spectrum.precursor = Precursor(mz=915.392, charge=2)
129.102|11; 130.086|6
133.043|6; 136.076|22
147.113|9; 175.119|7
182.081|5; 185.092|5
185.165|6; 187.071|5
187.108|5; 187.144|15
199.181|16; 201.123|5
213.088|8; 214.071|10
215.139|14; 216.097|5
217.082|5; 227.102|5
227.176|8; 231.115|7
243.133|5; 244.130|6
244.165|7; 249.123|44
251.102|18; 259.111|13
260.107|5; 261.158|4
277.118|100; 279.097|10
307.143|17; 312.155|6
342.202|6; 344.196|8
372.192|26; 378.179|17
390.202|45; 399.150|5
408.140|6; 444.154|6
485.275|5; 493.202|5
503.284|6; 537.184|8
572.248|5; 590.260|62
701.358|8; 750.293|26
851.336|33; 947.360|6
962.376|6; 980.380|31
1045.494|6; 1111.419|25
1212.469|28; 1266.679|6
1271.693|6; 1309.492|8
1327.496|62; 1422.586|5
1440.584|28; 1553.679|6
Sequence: EFLIDTMETC[Carbamidomethyl]PDAC[Carbamidomethyl]K
Reliability: firm, 99%
Elemental formula: C76H120N18O28S3 | Backbone bonds with an ion: 13 of 14 | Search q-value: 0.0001 | From protein: Uncharacterized protein (GL50803_0010698, A8BD37) | Protein's organism: Giardia intestinalis | Order taken from the database: E1-F2
Peak identities:
  147.113 y1 +K
  307.143 y2 +C[Carbamidomethyl]
  378.179 y3 +A
  493.202 y4 +D
  590.260 y5 +P
  750.293 y6 +C[Carbamidomethyl]
  851.336 y7 +T
  980.380 y8 +E
  1111.419 y9 +M
  1212.469 y10 +T
  1327.496 y11 +D
  1440.584 y12 +I
  1553.679 y13 +L
  277.118 b2 +EF
  390.202 b3 +L
  503.284 b4 +I
  129.102 y1-H2O
  130.086 y1-NH3
  572.248 y5-H2O
  962.376 y8-H2O
  1309.492 y11-H2O
  1422.586 y12-H2O
  259.111 b2-H2O
  372.192 b3-H2O
  485.275 b4-H2O
  701.358 b6-H2O
  249.123 a2
  185.092 internal PD-CO
  187.071 internal DA
  199.181 internal LI-CO
  213.088 internal PD
  217.082 internal DT
  227.176 internal LI
  261.158 internal FL
  342.202 internal LID
  444.154 internal C[Carbamidomethyl]PDA
  133.043 immonium C(cam)

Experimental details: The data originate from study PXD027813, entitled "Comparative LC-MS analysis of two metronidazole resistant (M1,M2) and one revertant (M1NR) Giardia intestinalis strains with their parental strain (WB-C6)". The sample under study is from Giardia lamblia ATCC 50803. Enzyme used for proteolysis: trypsin. Spectra were acquired by HCD fragmentation; the instrument was Q Exactive Plus.